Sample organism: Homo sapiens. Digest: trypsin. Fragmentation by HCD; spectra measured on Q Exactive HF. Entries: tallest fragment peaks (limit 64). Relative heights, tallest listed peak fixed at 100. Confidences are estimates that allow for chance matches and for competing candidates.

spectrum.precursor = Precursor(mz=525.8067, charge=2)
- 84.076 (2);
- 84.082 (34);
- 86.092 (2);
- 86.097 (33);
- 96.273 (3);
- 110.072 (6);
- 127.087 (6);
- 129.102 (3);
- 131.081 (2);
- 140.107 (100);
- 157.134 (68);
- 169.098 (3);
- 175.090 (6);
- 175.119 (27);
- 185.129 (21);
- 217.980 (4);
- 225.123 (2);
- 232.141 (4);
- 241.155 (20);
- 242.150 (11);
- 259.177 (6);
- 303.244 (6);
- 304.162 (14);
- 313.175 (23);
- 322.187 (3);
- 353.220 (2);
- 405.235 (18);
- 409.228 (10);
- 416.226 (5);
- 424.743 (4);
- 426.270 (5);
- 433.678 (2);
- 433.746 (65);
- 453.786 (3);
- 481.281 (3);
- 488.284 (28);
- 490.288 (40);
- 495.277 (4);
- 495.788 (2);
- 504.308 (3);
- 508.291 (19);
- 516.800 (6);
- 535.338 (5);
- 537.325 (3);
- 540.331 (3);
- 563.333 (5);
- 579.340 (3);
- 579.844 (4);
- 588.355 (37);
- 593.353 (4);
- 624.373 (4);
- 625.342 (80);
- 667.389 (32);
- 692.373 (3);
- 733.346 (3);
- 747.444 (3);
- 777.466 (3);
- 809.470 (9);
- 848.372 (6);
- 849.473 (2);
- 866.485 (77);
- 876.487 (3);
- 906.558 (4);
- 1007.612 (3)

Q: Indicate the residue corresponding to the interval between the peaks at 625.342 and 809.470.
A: It works out to 184.128, which fits lysine (K) with propionylation (residue mass 184.121).

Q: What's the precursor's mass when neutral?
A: It is 1049.599 Da, since (m/z − 1.00728) × 2 gives that value.

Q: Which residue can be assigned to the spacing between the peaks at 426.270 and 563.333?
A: Spacing 137.063 -> histidine (H), residue mass 137.059.

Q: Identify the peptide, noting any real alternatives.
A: ALGK[Propionyl]HK[Propionyl]ER [good]

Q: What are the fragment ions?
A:
175.119  y1 +R
304.162  y2 +E
488.284  y3 +K[Propionyl]
625.342  y4 +H
313.175  y4 2+
809.470  y5 +K[Propionyl]
405.235  y5 2+
866.485  y6 +G
433.746  y6 2+
490.288  y7 2+ +L
185.129  b2 +AL
242.150  b3 +G
426.270  b4 +K[Propionyl]
563.333  b5 +H
876.487  b7 +K[Propionyl]E
424.743  y6-H2O 2+
481.281  y7-H2O 2+
157.134  a2
535.338  a5
516.800  p-H2O 2+
322.187  int. K[Propionyl]H
86.097  immonium L/I
110.072  immonium H

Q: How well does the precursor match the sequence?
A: Referenced to the computed m/z of 525.8064, the error is +0.6 ppm.

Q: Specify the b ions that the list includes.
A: b2, b3, b4, b5 and b7.

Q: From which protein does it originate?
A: Heterogeneous nuclear ribonucleoprotein H3 (HNRNPH3, P31942), residues 73 to 80 (shared; other genes: 1).

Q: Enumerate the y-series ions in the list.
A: y1, y2, y3, y4, y5, y6 and y7.